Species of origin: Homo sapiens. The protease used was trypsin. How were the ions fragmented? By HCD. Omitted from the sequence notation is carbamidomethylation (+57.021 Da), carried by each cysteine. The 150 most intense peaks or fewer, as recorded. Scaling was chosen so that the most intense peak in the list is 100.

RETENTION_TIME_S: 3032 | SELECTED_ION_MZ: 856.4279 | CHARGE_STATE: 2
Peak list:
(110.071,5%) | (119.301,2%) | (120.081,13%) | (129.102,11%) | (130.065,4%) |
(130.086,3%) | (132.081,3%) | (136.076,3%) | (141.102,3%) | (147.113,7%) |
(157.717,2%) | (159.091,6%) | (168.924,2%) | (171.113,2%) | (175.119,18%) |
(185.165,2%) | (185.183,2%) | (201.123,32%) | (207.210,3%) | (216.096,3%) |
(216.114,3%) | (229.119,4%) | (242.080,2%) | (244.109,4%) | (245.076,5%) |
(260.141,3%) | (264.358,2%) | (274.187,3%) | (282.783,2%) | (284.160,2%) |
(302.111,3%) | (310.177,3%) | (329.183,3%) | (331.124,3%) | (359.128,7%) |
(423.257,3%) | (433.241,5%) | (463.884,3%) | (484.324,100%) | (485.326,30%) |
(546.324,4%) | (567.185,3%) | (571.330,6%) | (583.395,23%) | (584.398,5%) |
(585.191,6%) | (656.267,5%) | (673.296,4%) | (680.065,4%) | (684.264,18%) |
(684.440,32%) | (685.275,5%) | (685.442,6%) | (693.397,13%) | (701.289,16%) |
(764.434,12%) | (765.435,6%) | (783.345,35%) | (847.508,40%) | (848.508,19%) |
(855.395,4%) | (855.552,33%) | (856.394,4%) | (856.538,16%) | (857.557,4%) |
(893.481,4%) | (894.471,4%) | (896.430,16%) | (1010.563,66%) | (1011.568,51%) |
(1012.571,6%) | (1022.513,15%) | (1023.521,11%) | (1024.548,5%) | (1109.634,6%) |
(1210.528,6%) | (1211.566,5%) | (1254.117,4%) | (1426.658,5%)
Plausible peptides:
1) GWDENVYYTVPLVR isolated at M+1 [fairly high]
Modified residues: none | Calculated mass: 1709.8413 Da | Source protein: Protein NipSnap homolog 1 (NIPSNAP1, Q9BPW8) | Location: 255-268 | Order not fixed by the main ion series: G1-W2, D3-N5, P11-L12
Labelled peaks:
ion	m/z
y4	484.324
y8	1010.563
y8 iso1	1011.568
y7	847.508
y6	684.440
int TV	201.123
y4 iso1	485.326
y5	583.395
y7 iso1	848.508
y1	175.119
b6-NH3	684.264
b6	701.289
y9	1109.634
y8 iso2	1012.571
b5-NH3	585.191
y6 iso1	685.442
Imm-W	159.091
int DE	245.076
y5 iso1	584.398
a6	673.296
b2	244.109
Imm-Y	136.076
y2	274.187
a2	216.114